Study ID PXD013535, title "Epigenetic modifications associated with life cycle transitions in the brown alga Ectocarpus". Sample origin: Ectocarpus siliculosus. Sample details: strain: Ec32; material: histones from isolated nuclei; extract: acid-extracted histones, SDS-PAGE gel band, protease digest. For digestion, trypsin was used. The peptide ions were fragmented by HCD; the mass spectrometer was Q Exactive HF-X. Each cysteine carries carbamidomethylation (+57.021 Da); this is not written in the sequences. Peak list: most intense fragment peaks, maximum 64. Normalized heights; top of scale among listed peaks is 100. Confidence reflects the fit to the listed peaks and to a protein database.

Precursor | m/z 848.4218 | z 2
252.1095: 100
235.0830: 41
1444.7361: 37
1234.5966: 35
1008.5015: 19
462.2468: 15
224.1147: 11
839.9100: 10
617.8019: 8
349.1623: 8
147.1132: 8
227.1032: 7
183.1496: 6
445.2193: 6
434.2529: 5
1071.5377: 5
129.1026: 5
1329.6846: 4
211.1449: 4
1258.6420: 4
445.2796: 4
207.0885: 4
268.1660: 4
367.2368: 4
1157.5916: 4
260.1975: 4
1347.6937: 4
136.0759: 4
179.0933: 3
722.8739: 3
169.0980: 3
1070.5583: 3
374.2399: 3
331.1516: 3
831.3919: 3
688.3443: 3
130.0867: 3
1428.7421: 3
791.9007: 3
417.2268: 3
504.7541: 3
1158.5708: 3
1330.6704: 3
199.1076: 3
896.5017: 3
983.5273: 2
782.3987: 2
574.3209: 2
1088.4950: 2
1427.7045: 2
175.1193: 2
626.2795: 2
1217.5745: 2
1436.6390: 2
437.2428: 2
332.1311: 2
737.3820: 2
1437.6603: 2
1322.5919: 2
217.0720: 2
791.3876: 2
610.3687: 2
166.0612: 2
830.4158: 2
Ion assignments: y1 +K = 147.11 | y2 +L = 260.20 | y3 +N = 374.24 | y4 +A = 445.28 | y5 +E = 574.32 | y6 +Y = 737.38 | y9 +PSS = 1008.50 | y9(2+) = 504.75 | y11 +PE = 1234.60 | y11(2+) = 617.80 | y13 +PL = 1444.74 | y13(2+) = 722.87 | b2 +NH = 252.11 | b3 +P = 349.16 | b4 +L = 462.25 | b6 +PE = 688.34 | b12 = 1322.59 | b13 +N = 1436.64 | y1-18 = 129.10 | y1-17 = 130.09 | y11-17 = 1217.57 | y13-17 = 1427.70 | y14-18(2+) = 782.40 | b2-17 = 235.08 | b3-18 = 331.15 | b4-17 = 445.22 | a2 = 224.11 | a4 = 434.25 | precursor-17(2+) = 839.91 | int(PL-28) = 183.15 | int(PE-28) = 199.11 | int(PL) = 211.14 | int(PE) = 227.10 | int(PLPE) = 437.24 | imm. Y = 136.08
Peptide matches:
1) NHPLPEPSSYEANLK (high)
PTMs: none
Elemental formula: C75H114N20O25
Backbone bonds with an ion: 10 of 14
Observed mass: 1694.829 Da
Residues the ladder does not order: N1-H2, P5-E6, P7-S9